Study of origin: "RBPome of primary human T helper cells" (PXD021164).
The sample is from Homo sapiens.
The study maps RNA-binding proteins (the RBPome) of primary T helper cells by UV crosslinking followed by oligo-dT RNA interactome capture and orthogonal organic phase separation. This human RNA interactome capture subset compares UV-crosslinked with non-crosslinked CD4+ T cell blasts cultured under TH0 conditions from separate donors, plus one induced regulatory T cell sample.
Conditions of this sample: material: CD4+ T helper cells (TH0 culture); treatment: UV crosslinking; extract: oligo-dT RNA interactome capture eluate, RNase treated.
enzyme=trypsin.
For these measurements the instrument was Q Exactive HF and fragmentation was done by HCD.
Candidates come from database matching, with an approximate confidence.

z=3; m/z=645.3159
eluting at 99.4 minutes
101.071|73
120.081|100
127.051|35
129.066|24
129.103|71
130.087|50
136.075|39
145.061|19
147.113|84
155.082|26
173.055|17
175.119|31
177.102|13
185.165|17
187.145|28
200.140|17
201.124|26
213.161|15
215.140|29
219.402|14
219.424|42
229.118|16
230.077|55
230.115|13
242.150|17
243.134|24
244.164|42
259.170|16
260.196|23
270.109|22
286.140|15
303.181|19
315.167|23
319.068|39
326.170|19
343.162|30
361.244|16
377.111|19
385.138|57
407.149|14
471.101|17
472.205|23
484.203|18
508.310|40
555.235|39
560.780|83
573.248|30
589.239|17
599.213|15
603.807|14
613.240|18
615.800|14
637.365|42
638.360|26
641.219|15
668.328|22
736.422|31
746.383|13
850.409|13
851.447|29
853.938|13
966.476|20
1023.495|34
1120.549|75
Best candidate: [Carbamidomethyl]-GDLETLQPGDDVEFTIK
Match probability: 0.50
Alternatives: GD[Carbamidomethyl]LETLQPGDDVEFTIK (confidence 0.15); GDLE[Carbamidomethyl]TLQPGDDVEFTIK (confidence 0.05)
Fragment assignments, assuming the first: 147.113 (y1), 260.196 (y2), 361.244 (y3), 508.310 (y4), 637.365 (y5), 736.422 (y6), 851.447 (y7), 966.476 (y8), 1023.495 (y9), 1120.549 (y10), 560.780 (y10++), 230.077 (b2), 343.162 (b3), 472.205 (b4), 573.248 (b5), 129.103 (y1-H2O), 130.087 (y1-NH3), 615.800 (y11-H2O++), 555.235 (b5-H2O), 668.328 (b6-H2O), 315.167 (a3), 145.061 (internal GD-CO), 155.082 (internal PG), 173.055 (internal GD), 187.145 (internal TL-CO), 201.124 (internal DL-CO), 215.140 (internal TL), 229.118 (internal DL), 242.150 (internal LQ), 243.134 (internal LE), 270.109 (internal PGD), 385.138 (internal PGDD), 484.203 (internal PGDDV), 101.071 (imm Q), 120.081 (imm F)